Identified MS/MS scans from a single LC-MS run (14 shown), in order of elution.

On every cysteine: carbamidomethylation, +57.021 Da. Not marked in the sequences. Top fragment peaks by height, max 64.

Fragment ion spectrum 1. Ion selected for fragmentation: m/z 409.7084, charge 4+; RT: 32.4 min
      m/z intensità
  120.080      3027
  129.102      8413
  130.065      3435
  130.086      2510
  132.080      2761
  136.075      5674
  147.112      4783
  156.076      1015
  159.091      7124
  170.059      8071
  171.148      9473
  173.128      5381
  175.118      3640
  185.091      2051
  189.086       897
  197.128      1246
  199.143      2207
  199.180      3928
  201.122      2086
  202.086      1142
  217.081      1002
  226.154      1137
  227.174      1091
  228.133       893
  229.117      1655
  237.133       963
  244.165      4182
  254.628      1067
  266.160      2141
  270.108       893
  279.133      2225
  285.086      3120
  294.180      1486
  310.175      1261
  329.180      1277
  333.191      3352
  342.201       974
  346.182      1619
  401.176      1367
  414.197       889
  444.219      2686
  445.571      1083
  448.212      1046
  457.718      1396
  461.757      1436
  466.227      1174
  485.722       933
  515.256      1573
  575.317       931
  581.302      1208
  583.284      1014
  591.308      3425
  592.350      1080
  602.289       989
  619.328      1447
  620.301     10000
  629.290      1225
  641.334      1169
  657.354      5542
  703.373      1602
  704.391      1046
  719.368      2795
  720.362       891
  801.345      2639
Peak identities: 147.11 = y1, 244.17 = y2, 657.35 = y7, 329.18 = y7^2+, 461.76 = y9^2+, 619.33 = y12^2+, 445.57 = y13^3+, 129.10 = y1-H2O, 130.09 = y1-NH3, 226.15 = y2-H2O, 159.09 = Imm-W
What it could be:
1. WDPSEVHKPGSTAPK [90%]
Calculated mass: 1634.8053 Da
Cleavages seen: 6 of 14
Stretches of unproven order: W1-D2, S4-V6, H7-K8, P9-A13

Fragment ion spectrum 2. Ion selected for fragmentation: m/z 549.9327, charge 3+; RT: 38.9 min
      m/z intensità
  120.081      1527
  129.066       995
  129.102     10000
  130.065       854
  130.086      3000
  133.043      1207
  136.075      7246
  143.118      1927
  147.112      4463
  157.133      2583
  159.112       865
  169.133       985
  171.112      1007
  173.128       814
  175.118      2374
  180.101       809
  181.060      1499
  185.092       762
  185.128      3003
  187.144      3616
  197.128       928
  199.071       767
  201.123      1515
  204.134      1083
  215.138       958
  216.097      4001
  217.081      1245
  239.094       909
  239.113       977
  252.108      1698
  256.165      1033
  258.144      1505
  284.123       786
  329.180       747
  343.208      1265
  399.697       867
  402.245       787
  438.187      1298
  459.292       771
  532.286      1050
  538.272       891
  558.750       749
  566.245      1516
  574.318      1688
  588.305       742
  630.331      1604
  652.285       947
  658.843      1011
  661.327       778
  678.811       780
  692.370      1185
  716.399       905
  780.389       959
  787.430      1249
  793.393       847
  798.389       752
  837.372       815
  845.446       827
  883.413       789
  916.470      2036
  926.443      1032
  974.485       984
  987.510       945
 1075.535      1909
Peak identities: 147.11 = y1, 532.29 = y4, 661.33 = y5, 798.39 = y6, 399.70 = y6^2+, 926.44 = y8, 678.81 = y12^2+, 558.75 = b10^2+, 129.10 = y1-H2O, 130.09 = y1-NH3, 258.14 = y2-NH3, 329.18 = y3-NH3, 136.08 = Imm-Y
What it could be:
1. KYDSVEGAHEWAQK [90%]
Calculated mass: 1646.7689 Da
Cleavages seen: 6 of 13
Stretches of unproven order: K1-Y2, D3-E6, G7-A8, W11-Q13
Probable second peptide in the scan: NHWQCQYNNNIR, charge 3, m/z 549.58; its peaks: 175.12 = y1, 252.11 = b2, 402.25 = y3, 438.19 = b3, 566.25 = b4, 630.33 = y5, 793.39 = y6

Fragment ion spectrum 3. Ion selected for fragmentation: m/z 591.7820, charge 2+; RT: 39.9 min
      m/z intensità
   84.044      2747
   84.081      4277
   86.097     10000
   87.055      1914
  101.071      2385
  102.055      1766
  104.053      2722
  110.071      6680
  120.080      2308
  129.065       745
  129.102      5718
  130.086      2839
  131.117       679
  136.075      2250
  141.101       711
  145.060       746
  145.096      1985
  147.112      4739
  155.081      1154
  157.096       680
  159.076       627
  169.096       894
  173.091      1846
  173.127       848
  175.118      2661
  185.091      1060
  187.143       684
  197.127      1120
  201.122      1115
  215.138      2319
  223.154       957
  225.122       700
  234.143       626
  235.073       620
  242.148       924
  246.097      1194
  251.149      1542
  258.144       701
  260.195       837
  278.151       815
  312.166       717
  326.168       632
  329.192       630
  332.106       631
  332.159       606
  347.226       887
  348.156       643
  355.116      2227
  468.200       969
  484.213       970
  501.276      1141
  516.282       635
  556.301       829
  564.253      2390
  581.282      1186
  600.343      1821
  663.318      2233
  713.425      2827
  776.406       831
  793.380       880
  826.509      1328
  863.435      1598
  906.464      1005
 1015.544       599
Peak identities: 175.12 = y1, 564.25 = y5, 663.32 = y6, 776.41 = y7, 863.44 = y8, 173.09 = b2, 155.08 = b2-H2O, 145.10 = a2, 348.16 = internal M[+15.9949]SL, 86.10 = Imm-L/I, 87.06 = Imm-N, 104.05 = Imm-M
What it could be:
1. TAM[+15.9949]SLVGNMSR [99%]
Calculated mass: 1181.5533 Da
Cleavages seen: 6 of 10
Stretches of unproven order: T1-A2, G7-S10

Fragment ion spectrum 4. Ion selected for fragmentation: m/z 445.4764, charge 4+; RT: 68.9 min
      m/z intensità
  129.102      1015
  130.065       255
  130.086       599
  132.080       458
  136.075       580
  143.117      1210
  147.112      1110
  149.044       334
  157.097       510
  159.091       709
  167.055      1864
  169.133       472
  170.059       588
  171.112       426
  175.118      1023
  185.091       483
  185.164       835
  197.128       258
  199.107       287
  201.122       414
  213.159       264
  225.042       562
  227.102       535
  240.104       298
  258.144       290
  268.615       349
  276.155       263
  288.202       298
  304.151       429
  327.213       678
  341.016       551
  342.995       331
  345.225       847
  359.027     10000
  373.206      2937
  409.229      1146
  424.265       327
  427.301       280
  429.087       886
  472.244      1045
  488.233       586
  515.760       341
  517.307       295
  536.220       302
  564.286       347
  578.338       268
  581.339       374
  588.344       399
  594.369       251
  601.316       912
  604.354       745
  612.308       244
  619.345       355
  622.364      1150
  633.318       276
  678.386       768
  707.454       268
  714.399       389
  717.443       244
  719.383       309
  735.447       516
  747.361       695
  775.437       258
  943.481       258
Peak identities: 175.12 = y1, 409.23 = y3, 633.32 = y5, 747.36 = y6, 943.48 = y8, 472.24 = y8^2+, 515.76 = y9^2+, 564.29 = y10^2+, 159.09 = Imm-W
What it could be:
1. WATHGVPSPVNSHPHR [90%]
Calculated mass: 1777.8761 Da
Cleavages seen: 7 of 15
Stretches of unproven order: W1-V6, P9-V10, S12-H13, P14-H15

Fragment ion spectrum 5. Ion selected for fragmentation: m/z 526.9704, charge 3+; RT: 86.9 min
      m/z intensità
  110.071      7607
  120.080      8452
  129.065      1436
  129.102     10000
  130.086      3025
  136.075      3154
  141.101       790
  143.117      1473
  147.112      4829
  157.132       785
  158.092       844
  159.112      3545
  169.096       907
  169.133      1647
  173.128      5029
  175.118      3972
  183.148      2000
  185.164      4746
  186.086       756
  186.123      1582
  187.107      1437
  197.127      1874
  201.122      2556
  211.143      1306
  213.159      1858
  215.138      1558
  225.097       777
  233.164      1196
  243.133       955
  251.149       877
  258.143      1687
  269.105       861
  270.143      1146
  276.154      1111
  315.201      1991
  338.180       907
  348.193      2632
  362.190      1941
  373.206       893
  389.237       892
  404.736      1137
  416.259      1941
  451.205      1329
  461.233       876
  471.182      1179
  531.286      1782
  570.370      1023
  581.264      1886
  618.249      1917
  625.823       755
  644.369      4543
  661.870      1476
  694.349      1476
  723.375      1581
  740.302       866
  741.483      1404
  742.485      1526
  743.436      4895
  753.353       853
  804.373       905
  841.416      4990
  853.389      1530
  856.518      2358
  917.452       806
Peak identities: 175.12 = y1, 416.26 = y3, 531.29 = y4, 644.37 = y5, 743.44 = y6, 856.52 = y7, 661.87 = y11^2+, 129.07 = b2, 723.38 = b7, 362.19 = b7^2+, 158.09 = y1-NH3, 120.08 = b3-H2O^2+, 338.18 = internal SHL, 110.07 = Imm-H
What it could be:
1. AGKLESHLVLDQLR [99%]
Calculated mass: 1577.8889 Da
Cleavages seen: 8 of 13
Stretches of unproven order: A1-G2, L4-H7, Q12-L13

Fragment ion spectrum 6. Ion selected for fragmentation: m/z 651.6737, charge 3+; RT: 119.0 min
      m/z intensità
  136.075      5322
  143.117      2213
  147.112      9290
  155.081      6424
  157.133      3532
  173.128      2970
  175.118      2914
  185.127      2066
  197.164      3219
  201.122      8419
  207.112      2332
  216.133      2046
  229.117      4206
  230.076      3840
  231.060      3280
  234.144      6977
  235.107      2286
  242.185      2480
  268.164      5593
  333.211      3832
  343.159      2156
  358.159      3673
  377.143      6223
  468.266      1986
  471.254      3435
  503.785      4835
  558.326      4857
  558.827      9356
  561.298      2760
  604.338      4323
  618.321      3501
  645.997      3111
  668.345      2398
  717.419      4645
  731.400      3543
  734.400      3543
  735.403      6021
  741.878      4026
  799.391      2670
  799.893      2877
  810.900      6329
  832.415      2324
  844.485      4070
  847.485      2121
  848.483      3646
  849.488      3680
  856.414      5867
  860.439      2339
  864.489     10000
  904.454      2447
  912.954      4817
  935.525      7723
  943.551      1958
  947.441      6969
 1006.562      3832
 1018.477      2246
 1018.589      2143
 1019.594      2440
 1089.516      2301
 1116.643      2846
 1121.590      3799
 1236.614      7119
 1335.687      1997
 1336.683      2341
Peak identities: 147.11 = y1, 234.14 = y2, 333.21 = y3, 604.34 = y5, 717.42 = y6, 864.49 = y7, 935.53 = y8, 468.27 = y8^2+, 1006.56 = y9, 503.79 = y9^2+, 1121.59 = y10, 561.30 = y10^2+, 1236.61 = y11, 1335.69 = y12, 668.35 = y12^2+, 741.88 = y13^2+, 799.39 = y14^2+, 856.41 = y15^2+, 912.95 = y16^2+, 242.19 = b2, 471.25 = b4, 618.32 = b5, 832.42 = b7, 947.44 = b8, 1018.48 = b9, 1089.52 = b10, 810.90 = b14^2+, 860.44 = b15^2+, 216.13 = y2-H2O, 646.00 = p-NH3^3+, 230.08 = internal ND, 231.06 = internal DD, 343.16 = internal LND, 377.14 = internal NDF, 799.89 = y14^2+ 13C, 1336.68 = y12 13C
What it could be:
1. KLNDFVDDAAFIRDVSK [99%]
Calculated mass: 1952.0003 Da
Cleavages seen: 15 of 16
Stretches of unproven order: R13-D14

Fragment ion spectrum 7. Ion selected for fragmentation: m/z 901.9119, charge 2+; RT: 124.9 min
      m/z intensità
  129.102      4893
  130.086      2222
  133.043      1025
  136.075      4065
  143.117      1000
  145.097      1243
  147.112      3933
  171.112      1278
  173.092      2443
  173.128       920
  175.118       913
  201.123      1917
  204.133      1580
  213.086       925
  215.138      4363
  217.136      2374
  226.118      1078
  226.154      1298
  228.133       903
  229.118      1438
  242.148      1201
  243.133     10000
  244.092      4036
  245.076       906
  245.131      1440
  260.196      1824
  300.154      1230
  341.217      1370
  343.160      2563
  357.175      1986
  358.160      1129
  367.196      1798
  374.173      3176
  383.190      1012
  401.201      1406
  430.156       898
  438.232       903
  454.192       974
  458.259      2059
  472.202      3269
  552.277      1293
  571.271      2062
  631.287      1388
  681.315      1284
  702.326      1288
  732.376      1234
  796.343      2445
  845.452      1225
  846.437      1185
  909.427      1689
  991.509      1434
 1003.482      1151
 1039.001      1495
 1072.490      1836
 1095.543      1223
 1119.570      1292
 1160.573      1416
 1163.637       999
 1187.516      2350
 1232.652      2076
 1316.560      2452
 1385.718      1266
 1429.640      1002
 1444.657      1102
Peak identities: 147.11 = y1, 204.13 = y2, 367.20 = y3, 438.23 = y4, 552.28 = y5, 681.32 = y6, 796.34 = y7, 909.43 = y8, 1072.49 = y9, 1187.52 = y10, 1316.56 = y11, 1429.64 = y12, 243.13 = b2, 374.17 = b3, 129.10 = y1-H2O, 130.09 = y1-NH3, 215.14 = a2, 358.16 = internal LED, 430.16 = internal DENA, 472.20 = internal IDEN, 136.08 = Imm-Y
What it could be:
1. LEMLEDYIDENAYGK [99%]
Calculated mass: 1801.8080 Da
Cleavages seen: 13 of 14
Stretches of unproven order: L1-E2

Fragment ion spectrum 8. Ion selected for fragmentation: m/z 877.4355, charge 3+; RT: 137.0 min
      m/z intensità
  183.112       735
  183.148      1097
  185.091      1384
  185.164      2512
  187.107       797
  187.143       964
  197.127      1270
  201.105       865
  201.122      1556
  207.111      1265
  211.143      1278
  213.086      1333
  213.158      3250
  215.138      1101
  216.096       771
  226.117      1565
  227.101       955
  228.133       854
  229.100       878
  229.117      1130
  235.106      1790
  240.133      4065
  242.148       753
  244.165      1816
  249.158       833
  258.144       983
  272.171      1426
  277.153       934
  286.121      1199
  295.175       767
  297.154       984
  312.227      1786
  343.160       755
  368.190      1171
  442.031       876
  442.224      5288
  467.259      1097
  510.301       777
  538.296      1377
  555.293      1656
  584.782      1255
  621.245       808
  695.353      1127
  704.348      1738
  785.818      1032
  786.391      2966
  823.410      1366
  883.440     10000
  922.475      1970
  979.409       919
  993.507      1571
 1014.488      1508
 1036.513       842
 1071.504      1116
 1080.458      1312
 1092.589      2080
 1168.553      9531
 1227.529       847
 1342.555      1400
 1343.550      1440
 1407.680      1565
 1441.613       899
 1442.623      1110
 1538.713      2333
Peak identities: 272.17 = y2, 786.39 = y7, 883.44 = y8, 442.22 = y8^2+, 1014.49 = y9, 1071.50 = y10, 1168.55 = y11, 584.78 = y11^2+, 1538.71 = y15, 467.26 = b6, 538.30 = b7, 993.51 = b12, 1092.59 = b13, 510.30 = a7, 226.12 = internal PGA, 228.13 = internal VAG, 240.13 = internal AAP, 286.12 = internal MPG, 297.15 = internal QAP, 368.19 = internal PGAAA, 555.29 = internal PMVAGV
What it could be:
1. GLPGAAAPMVAGVPAAMPGMPPMSQAPR [90%]
Calculated mass: 2629.3001 Da
Cleavages seen: 10 of 27
Stretches of unproven order: G1-A6, P8-G12, P14-M17, P22-A26, P27-R28

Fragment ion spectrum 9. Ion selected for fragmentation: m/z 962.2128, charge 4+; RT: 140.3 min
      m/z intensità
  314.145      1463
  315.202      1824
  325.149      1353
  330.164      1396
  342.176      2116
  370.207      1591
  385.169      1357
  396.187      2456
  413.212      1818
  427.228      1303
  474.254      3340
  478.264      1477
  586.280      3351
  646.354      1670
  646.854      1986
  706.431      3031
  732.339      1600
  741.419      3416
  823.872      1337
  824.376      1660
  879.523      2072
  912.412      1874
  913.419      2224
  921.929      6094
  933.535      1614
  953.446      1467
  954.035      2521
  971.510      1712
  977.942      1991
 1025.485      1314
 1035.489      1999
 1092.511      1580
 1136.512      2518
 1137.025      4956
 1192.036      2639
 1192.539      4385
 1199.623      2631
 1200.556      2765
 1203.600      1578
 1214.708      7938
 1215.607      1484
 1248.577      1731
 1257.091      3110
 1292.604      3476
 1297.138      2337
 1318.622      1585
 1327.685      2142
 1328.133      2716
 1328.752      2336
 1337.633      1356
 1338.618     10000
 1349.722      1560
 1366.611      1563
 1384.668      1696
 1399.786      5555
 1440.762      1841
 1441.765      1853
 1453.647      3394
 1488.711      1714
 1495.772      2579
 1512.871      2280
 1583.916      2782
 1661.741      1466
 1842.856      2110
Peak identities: 1337.63 = y11, 823.87 = y14^2+, 1842.86 = y16, 921.93 = y16^2+, 1035.49 = y18^2+, 1136.51 = y20^2+, 1200.56 = y21^2+, 1257.09 = y22^2+, 1292.60 = y23^2+, 1328.13 = y24^2+, 1384.67 = y25^2+, 330.16 = b3, 732.34 = b7, 913.42 = y16-NH3^2+, 1192.04 = y21-NH3^2+, 1248.58 = y22-NH3^2+, 824.38 = y14^2+ 13C, 1192.54 = y21-NH3^2+ 13C
What it could be:
1. TDISDSLSTSALAALQSDVQPVGHDYVEEVRNDEGK [90%]
Calculated mass: 3844.8239 Da
Cleavages seen: 12 of 35
Stretches of unproven order: T1-I3, S4-L7, S8-A11, S17-D18, V19-Q20, P21-V22, G23-D25, Y26-K36

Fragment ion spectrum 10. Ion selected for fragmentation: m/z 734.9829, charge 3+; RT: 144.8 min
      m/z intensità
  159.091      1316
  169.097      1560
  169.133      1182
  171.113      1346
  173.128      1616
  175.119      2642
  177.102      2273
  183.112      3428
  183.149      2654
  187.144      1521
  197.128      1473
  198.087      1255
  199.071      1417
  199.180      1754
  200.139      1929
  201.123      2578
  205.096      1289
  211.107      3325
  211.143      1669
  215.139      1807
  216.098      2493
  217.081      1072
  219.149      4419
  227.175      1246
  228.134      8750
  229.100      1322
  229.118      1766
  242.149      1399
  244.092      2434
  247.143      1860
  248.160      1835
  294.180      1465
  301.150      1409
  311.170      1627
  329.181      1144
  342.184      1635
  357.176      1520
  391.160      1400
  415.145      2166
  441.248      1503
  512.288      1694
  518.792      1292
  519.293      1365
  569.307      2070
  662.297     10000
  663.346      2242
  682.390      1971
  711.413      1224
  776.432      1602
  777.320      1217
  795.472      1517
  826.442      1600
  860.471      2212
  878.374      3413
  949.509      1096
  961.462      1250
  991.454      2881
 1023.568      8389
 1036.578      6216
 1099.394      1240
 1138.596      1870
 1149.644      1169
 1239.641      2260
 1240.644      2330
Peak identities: 248.16 = y2, 662.30 = y6, 777.32 = y7, 878.37 = y8, 991.45 = y9, 205.10 = b2, 1099.39 = b9, 177.10 = a2
What it could be:
1. GFFDEEMNEILTDPSDDTK [90%]
Calculated mass: 2201.9311 Da
Cleavages seen: 7 of 18
Stretches of unproven order: G1-F2, F3-E9, P14-D17, T18-K19
Probable second peptide in the scan: LNTDPMLLQFFK, charge 2, m/z 733.89; its peaks: 228.13 = b2, 294.18 = y2, 329.18 = b3, 441.25 = y3, 569.31 = y4, 682.39 = y5, 795.47 = y6, 1023.57 = y8, 1138.60 = y9, 1239.64 = y10

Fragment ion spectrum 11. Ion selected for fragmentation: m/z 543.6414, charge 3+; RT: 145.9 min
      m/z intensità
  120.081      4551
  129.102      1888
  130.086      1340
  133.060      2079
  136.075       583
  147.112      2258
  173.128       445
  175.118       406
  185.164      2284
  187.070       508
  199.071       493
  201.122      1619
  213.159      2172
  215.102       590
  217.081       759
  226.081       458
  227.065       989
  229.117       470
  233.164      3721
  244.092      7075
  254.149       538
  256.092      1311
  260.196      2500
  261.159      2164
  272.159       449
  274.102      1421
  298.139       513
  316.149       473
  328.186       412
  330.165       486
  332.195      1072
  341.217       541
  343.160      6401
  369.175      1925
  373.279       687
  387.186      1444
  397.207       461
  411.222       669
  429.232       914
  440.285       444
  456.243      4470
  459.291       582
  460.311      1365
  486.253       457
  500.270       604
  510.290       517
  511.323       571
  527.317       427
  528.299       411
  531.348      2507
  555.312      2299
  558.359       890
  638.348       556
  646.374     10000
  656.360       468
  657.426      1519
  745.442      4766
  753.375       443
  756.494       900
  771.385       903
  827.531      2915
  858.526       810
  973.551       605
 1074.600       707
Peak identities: 147.11 = y1, 260.20 = y2, 373.28 = y3, 460.31 = y4, 531.35 = y5, 646.37 = y6, 745.44 = y7, 858.53 = y8, 973.55 = y9, 1074.60 = y10, 244.09 = b2, 343.16 = b3, 456.24 = b4, 555.31 = b5, 656.36 = b6, 771.39 = b7, 129.10 = y1-H2O, 130.09 = y1-NH3, 226.08 = b2-H2O, 227.07 = b2-NH3, 638.35 = b6-H2O, 753.38 = b7-H2O, 527.32 = a5, 173.13 = internal VT-CO, 185.16 = internal VL-CO, 187.07 = internal DA, 199.07 = internal TD-H2O, 201.12 = internal VT, 213.16 = internal VL, 215.10 = internal VD, 217.08 = internal TD, 229.12 = internal DL, 254.15 = internal ASL-H2O, 256.09 = internal DAS-H2O, 272.16 = internal ASL, 274.10 = internal DAS, 298.14 = internal VTD-H2O, 316.15 = internal VTD, 328.19 = internal DLV, 330.17 = internal TDL, 341.22 = internal QVL, 387.19 = internal DASL, 429.23 = internal LVTD, 440.29 = internal QVLV
What it could be:
1. DQVLVTDLVDASLLK [99%]
Calculated mass: 1627.9033 Da
Cleavages seen: 13 of 14
Stretches of unproven order: D1-Q2
Probable second peptide in the scan: FLAVVVAALGK, charge 2, m/z 544.35; its peaks: 261.16 = b2, 332.20 = b3, 459.29 = y5, 558.36 = y6, 657.43 = y7, 756.49 = y8, 827.53 = y9

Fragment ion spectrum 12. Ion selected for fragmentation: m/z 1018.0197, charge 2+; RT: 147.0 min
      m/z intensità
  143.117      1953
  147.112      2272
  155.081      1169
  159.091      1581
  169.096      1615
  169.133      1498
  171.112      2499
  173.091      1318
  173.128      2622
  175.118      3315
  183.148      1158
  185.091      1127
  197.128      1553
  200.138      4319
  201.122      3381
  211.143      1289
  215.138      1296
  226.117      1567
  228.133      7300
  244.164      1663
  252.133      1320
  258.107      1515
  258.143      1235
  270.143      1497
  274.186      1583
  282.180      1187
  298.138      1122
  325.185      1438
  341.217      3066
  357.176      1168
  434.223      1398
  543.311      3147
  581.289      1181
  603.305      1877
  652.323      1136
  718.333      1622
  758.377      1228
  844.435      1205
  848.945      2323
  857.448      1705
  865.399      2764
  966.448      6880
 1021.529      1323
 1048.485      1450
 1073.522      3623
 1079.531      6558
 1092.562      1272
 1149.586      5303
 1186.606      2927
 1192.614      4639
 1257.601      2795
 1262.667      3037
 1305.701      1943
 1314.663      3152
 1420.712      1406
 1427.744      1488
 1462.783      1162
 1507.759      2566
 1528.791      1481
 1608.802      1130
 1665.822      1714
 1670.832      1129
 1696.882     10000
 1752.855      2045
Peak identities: 147.11 = y1, 434.22 = y4, 581.29 = y5, 652.32 = y6, 1021.53 = y9, 1092.56 = y10, 1149.59 = y11, 1262.67 = y12, 1462.78 = y14, 228.13 = b2, 357.18 = b3, 201.12 = y2-NH3, 1670.83 = b16-H2O, 200.14 = a2
What it could be:
1. VQESESLLGALQQAFSEAK [99%]
Calculated mass: 2034.0269 Da
Cleavages seen: 11 of 18
Stretches of unproven order: V1-Q2, S4-E5, S6-L7, L11-Q13, S16-A18

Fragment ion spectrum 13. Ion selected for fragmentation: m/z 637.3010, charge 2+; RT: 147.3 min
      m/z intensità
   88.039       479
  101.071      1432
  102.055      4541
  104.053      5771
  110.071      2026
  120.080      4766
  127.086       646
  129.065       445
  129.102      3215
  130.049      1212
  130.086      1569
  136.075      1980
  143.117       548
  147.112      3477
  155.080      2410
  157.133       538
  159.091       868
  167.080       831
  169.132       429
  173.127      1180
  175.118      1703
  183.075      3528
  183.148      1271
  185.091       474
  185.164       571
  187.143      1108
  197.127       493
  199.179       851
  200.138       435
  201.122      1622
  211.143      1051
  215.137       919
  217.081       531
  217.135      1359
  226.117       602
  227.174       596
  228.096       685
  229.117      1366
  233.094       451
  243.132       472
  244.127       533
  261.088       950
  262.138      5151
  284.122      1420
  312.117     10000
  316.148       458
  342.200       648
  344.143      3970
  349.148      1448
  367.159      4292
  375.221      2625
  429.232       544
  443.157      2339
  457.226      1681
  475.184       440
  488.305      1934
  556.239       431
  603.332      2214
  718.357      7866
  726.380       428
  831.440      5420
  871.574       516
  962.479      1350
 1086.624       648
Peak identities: 147.11 = y1, 262.14 = y2, 375.22 = y3, 488.31 = y4, 603.33 = y5, 718.36 = y6, 831.44 = y7, 962.48 = y8, 183.08 = b2, 312.12 = b3, 443.16 = b4, 556.24 = b5, 129.10 = y1-H2O, 130.09 = y1-NH3, 244.13 = y2-H2O, 155.08 = a2, 284.12 = a3, 199.18 = internal LL-CO, 201.12 = internal LD-CO, 227.17 = internal LL, 229.12 = internal LD, 233.09 = internal EM-CO, 261.09 = internal EM, 342.20 = internal DLL, 344.14 = internal LDD, 457.23 = internal LDDL, 475.18 = internal MLDD, 88.04 = Imm-D, 101.07 = Imm-Q, 102.06 = Imm-E, 104.05 = Imm-M
What it could be:
1. [-17.0265]-QAEMLDDLLDK [99%]
Calculated mass: 1272.5908 Da
Cleavages seen: 9 of 10
Stretches of unproven order: Q1-A2

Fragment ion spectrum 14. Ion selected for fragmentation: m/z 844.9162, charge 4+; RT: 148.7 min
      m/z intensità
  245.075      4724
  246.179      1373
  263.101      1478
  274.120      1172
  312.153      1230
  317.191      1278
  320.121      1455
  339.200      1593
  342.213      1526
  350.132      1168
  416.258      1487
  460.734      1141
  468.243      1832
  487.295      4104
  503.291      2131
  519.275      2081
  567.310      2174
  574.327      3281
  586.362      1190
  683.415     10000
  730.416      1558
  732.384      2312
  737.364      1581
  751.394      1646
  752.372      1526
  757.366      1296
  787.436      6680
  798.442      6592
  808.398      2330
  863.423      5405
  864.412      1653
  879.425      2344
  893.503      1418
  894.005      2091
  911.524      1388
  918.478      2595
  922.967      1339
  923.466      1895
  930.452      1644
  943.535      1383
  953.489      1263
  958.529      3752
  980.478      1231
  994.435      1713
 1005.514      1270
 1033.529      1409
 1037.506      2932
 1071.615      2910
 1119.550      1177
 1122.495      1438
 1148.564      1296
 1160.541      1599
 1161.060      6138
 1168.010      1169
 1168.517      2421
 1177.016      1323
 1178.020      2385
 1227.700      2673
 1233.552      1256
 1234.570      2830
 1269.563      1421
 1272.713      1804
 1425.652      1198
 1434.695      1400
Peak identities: 317.19 = y3, 416.26 = y4, 487.30 = y5, 586.36 = y6, 683.42 = y7, 342.21 = y7^2+, 798.44 = y8, 911.52 = y9, 245.08 = b2, 1177.02 = b21^2+, 1233.55 = b22^2+, 1168.01 = b21-H2O^2+, 274.12 = internal MAA, 312.15 = internal DPV, 1168.52 = b21-H2O^2+ 13C
What it could be:
1. EDISMETLHEQMAASVHEISNLIDPVAVAAR [90%]
Calculated mass: 3375.6439 Da
Cleavages seen: 9 of 30
Stretches of unproven order: E1-D2, I3-N21, A29-R31

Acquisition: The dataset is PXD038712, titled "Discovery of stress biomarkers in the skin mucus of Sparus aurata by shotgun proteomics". The sample originates from Sparus aurata. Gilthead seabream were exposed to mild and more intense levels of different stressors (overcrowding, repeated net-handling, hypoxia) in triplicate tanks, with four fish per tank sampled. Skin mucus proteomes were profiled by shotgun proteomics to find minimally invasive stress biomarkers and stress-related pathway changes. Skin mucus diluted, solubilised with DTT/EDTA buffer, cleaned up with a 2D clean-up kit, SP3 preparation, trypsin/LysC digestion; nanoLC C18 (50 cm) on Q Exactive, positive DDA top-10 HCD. Sample details: material: skin mucus; treatment: hypoxia. The sample was digested using trypsin. For these measurements the instrument was Q Exactive.